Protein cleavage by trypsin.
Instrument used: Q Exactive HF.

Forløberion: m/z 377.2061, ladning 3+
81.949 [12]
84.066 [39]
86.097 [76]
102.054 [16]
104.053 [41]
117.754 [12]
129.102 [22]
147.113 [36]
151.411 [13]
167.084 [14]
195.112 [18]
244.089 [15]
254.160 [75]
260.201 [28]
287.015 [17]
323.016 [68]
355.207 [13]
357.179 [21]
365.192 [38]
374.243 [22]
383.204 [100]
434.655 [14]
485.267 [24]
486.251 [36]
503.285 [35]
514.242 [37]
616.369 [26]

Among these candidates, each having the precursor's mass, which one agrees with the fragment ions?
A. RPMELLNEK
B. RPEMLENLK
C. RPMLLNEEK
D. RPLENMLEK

Answer B: RPEMLENLK.

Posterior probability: 0.99
Interpreted peaks: 383.204 [b3], 86.097 [imm L/I], 254.160 [b2], 104.053 [imm M], 365.192 [b3-H2O], 514.242 [b4], 147.113 [y1], 486.251 [y4-NH3], 503.285 [y4], 260.201 [y2], 616.369 [y5], 485.267 [y4-H2O], 374.243 [y3], 129.102 [y1-H2O], 357.179 [internal LEN], 102.054 [imm E], 355.207 [a3]